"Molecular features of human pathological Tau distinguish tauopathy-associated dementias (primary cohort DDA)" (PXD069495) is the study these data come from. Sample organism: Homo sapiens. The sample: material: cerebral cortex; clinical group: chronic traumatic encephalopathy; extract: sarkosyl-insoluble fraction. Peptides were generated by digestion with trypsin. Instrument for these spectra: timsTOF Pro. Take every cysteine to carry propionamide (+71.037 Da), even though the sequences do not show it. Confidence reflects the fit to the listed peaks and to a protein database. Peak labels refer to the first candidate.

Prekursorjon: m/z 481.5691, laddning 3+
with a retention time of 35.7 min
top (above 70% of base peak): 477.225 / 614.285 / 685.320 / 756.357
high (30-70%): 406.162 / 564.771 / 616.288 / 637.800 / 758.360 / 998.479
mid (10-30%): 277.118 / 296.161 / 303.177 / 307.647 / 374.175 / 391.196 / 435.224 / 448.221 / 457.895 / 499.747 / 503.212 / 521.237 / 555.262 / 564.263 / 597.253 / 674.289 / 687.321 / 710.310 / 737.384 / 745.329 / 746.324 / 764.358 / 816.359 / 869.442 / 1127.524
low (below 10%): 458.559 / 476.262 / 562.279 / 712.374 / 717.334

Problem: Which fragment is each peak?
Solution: 303.177 = y3 +GAR | 477.225 = y4 +C | 614.285 = y5 +H | 307.647 = y5++ | 685.320 = y6 +A | 756.357 = y7 +A | 869.442 = y8 +I | 435.224 = y8++ | 998.479 = y9 +E | 499.747 = y9++ | 1127.524 = y10 +E | 564.263 = y10++ | 637.800 = y11++ +F | 758.360 = b7 | 597.253 = y5-NH3 | 555.262 = y10-H2O++ | 277.118 = internal FE | 406.162 = internal FEE | 503.212 = internal PFEE

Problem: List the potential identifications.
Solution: APFEEIAAHCGAR
Assignment confidence: high, 99%

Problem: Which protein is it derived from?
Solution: Protein EFR3 homolog B (EFR3B, Q9Y2G0), residues 754 to 766.

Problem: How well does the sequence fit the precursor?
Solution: Error in ppm: +5.7 (calculated m/z 481.5664).

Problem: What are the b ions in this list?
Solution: b7.

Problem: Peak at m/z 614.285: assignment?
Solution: Ion: y5. m/z: 614.285. Corresponds to the last 5 residues (HCGAR), charge 1+.